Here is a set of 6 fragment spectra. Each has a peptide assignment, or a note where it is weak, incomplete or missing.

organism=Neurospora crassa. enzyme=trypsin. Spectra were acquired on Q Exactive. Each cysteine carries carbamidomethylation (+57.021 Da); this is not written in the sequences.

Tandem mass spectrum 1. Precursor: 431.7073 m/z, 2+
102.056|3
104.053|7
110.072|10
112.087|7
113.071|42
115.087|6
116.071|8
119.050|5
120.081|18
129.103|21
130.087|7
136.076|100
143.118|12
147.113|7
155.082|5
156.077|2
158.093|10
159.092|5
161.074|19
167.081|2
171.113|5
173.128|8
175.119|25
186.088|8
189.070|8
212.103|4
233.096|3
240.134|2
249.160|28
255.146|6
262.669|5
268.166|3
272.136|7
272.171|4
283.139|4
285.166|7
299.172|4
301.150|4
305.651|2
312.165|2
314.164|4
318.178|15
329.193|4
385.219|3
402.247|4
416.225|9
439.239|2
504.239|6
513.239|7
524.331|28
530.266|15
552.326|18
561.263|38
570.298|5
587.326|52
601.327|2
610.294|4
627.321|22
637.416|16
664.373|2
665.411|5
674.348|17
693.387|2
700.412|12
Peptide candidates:
1) GMLGGEE[Methyl]R (0.90)
Molecular formula: C34H59N11O13S
Precursor neutral mass: 861.400 Da
Order not shown by the fragments: G1-M2, G5-E6
Fragment matches: immonium E (102.056) | immonium M (104.053) | immonium R-NH3 (112.087) | y1-NH3 (158.093) | a2 (161.074) | y1 (175.119) | b2 (189.070) | y2-NH3 (301.150) | y2 (318.178) | y4 (504.239) | y5 (561.263) | y6 (674.348)

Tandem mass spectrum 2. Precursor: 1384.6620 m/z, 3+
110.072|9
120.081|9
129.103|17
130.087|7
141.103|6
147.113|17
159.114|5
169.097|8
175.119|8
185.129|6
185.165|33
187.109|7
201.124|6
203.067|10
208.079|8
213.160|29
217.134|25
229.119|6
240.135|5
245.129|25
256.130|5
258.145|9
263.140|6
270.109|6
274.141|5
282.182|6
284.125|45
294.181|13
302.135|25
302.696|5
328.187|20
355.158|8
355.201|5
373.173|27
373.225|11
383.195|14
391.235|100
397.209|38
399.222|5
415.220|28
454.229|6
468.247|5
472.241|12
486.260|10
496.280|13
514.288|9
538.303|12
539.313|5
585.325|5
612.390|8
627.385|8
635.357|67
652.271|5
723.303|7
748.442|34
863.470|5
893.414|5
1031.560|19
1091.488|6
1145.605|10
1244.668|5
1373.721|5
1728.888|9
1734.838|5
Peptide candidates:
1) IVDSVAPGDSASHAGIES[Phospho]PSHSQLGGIQEVNPADIPFPFK selected as M+1 (0.40)
2) IVDSVAPGDS[Phospho]ASHAGIESPSHSQLGGIQEVNPADIPFPFK selected as M+1 (0.15)
3) IVDSVAPGDSAS[Phospho]HAGIESPSHSQLGGIQEVNPADIPFPFK selected as M+1 (0.10)
4) IVDSVAPGDSASHAGIESPS[Phospho]HSQLGGIQEVNPADIPFPFK selected as M+1 (0.10)
Precursor neutral mass: 4150.964 Da (M+1 peak)
Fragment matches, taking the likeliest candidate: immonium H (110.072) | immonium F (120.081) | y1-H2O (129.103) | y1-NH3 (130.087) | internal-AP-CO (141.103) | y1 (147.113) | internal-SV-CO (159.114) | internal-AP (169.097) | a2 (185.165) | internal-SV (187.109) | internal-EV-CO (201.124) | internal-DS (203.067) | b2 (213.160) | internal-PF-CO (217.134) | internal-EV (229.119) | internal-SVA-H2O (240.135) | internal-PF (245.129) | internal-SVA (258.145) | internal-PGD (270.109) | internal-PAD (284.125) | y2 (294.181) | internal-VDS (302.135) | b3 (328.187) | internal-SVAP (355.201) | internal-DSVA (373.173) | y3-H2O (373.225) | y3 (391.235) | b4-H2O (397.209) | b4 (415.220) | b5-H2O (496.280) | b5 (514.288) | y4 (538.303) | b6 (585.325) | y5 (635.357) | y6 (748.442) | y7 (863.470) | y9 (1031.560) | b22++ (1091.488) | y10 (1145.605) | y11 (1244.668) | y12 (1373.721) | y16 (1728.888) | y34-H3PO4++ (1734.838)

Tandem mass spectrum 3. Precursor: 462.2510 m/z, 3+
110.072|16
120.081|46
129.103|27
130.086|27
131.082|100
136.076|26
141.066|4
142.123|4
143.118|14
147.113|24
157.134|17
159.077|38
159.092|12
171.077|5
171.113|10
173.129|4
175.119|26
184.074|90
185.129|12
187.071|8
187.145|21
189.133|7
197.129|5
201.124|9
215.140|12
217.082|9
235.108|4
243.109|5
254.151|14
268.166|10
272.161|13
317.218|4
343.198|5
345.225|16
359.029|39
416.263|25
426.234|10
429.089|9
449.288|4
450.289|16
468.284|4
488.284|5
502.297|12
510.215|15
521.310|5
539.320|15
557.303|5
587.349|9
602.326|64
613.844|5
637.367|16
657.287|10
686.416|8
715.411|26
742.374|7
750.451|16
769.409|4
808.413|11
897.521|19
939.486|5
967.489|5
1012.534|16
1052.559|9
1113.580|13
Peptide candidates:
1) SALTDFLINAGIK + a sodium ion in place of a proton (+21.982 Da) (site open) (0.90)
Precursor neutral mass: 1383.731 Da
Fragment matches: immonium F (120.081) | y1-H2O (129.103) | y1-NH3 (130.086) | a2 (131.082) | b2-H2O (141.066) | y1 (147.113) | b2 (159.077) | internal-NAG (243.109) | b3-H2O (254.151) | b3 (272.161) | y3 (317.218) | internal-FLIN (488.284) | y5 (502.297) | b5 (510.215) | y10++ (557.303) | y11++ (613.844) | b6 (657.287) | y9 (1012.534) | y10 (1113.580)

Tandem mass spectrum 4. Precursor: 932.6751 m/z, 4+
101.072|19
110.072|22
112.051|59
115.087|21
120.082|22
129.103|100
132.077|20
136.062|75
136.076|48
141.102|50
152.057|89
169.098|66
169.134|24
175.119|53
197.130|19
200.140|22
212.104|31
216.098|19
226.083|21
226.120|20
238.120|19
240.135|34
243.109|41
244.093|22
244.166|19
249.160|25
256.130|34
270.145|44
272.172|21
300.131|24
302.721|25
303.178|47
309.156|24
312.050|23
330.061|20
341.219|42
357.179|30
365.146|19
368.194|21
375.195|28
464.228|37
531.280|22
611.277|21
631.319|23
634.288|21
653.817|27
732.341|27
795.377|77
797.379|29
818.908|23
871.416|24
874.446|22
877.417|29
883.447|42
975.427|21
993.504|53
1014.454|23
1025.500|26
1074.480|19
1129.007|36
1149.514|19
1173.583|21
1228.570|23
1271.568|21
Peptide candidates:
1) SSISYNPAAQQDSQTPASSAPASHAPT[Phospho]PVSTSFNNK selected as M+2 (0.55)
Precursor neutral mass: 3726.671 Da (M+2 peak)
Fragment matches: immonium Q (101.072) | immonium H (110.072) | immonium F (120.082) | y1-H2O (129.103) | immonium Y (136.076) | b3-H2O (270.145) | b4-H2O (357.179) | y3 (375.195) | b6-H2O (634.288) | y7 (797.379) | y16-H3PO4++ (818.908) | y9 (993.504) | y21-H3PO4++ (1025.500) | y21++ (1074.480) | y11-H3PO4 (1173.583) | y11 (1271.568)

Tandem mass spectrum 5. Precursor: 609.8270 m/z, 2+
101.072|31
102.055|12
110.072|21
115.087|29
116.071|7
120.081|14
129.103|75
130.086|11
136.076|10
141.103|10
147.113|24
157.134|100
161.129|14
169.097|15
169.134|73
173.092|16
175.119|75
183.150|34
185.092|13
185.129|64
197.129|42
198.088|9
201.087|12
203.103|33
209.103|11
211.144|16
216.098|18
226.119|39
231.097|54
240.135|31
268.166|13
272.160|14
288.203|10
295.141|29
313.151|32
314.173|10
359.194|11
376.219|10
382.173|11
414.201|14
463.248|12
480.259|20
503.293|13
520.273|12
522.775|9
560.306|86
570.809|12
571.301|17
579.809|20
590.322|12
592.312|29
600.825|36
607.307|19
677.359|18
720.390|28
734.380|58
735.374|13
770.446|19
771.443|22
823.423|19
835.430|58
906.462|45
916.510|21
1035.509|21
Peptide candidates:
1) TEAPVLSASQSK selected as M+1 (0.90)
Molecular formula: C51H88N14O20
Precursor neutral mass: 1217.639 Da (M+1 peak)
Order not shown by the fragments: T1-E2, P4-V5, A8-S11
Fragment matches: immonium Q (101.072) | immonium E (102.055) | y1-H2O (129.103) | y1-NH3 (130.086) | y1 (147.113) | a2 (203.103) | b2 (231.097) | y5 (520.273) | y6 (607.307) | y7 (720.390) | y9 (916.510)

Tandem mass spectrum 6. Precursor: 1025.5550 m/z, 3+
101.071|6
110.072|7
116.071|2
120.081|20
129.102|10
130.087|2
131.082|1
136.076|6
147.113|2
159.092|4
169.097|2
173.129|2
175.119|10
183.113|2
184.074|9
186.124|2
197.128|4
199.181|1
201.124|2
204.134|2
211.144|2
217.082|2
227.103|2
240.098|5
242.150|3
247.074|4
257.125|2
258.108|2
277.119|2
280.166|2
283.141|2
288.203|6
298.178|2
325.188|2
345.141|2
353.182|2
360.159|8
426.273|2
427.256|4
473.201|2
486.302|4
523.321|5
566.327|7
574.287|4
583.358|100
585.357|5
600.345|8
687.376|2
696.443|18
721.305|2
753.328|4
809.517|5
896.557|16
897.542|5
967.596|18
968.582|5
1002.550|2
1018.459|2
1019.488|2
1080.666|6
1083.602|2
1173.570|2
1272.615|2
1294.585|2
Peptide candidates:
1) GTFDDGKPSLFELLSEQQLASLLPPTLR selected as M+2 (0.85)
Molecular formula: C139H222N34O44
Precursor neutral mass: 3073.643 Da (M+2 peak)
Order not shown by the fragments: G1-K7, P8-E12, L13-Q18, P25-T26
Fragment matches: immonium Q (101.071) | immonium F (120.081) | a2 (131.082) | internal-SL-CO (173.129) | y1 (175.119) | internal-SL-H2O (183.113) | y3-H2O++ (186.124) | internal-SL (201.124) | internal-LP (211.144) | internal-SE (217.082) | internal-EQ-H2O (240.098) | internal-QL (242.150) | internal-QQ (257.125) | internal-EQ (258.108) | internal-FE (277.119) | internal-PSL-H2O (280.166) | y2 (288.203) | internal-PSL (298.178) | internal-SEQ (345.141) | internal-KPSL (426.273) | internal-SEQQ (473.201) | y4 (486.302) | y5-NH3 (566.327) | internal-PSLFE (574.287) | y5 (583.358) | internal-PSLFEL (687.376) | y6 (696.443) | b7 (721.305) | y7 (809.517) | y8 (896.557) | y9 (967.596) | y10 (1080.666) | b12 (1294.585)